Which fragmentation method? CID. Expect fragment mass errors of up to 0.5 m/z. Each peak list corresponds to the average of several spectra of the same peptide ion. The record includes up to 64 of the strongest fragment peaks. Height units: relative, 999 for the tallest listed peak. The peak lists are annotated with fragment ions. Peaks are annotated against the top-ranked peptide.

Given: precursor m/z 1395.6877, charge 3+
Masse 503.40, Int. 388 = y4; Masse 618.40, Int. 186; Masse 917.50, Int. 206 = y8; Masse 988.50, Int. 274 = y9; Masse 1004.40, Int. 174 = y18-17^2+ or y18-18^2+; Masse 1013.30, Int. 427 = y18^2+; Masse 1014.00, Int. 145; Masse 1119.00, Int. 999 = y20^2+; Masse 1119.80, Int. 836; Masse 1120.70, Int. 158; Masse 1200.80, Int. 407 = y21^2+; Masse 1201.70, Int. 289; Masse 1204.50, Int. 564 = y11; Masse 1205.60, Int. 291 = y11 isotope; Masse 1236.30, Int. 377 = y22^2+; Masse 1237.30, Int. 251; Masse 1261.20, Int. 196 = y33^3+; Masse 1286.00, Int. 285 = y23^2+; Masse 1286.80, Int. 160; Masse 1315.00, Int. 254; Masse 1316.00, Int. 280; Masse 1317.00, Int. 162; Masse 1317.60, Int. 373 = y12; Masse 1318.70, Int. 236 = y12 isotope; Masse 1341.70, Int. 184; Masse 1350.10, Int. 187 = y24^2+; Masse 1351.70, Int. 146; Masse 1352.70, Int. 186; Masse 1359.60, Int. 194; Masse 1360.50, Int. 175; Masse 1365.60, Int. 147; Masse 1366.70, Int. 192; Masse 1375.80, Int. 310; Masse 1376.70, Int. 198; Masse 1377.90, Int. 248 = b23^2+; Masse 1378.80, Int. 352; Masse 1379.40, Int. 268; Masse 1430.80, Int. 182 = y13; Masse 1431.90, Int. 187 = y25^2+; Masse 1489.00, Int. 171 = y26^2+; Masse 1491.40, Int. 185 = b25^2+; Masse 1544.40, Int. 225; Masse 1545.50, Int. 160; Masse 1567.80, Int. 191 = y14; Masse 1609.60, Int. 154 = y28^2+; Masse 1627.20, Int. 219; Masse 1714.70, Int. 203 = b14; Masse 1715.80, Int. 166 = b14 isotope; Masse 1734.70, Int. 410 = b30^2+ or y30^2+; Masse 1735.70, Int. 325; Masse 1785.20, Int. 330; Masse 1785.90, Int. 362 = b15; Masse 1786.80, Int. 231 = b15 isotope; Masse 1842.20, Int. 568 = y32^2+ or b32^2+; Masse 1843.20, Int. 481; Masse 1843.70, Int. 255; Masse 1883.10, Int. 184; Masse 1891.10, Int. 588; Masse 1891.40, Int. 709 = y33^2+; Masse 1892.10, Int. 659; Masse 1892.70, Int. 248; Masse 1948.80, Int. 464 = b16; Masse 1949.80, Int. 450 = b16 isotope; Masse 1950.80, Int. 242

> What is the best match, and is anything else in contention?
#1 KLYPSESYLQNYEVAYPDC[Carbamidomethyl]SPIHLISEASLVDLNTR - confident, 99%

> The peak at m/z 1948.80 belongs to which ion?
Ion: b16. m/z: 1948.80. Corresponds to the first 16 residues (KLYPSESYLQNYEVAY), charge 1+.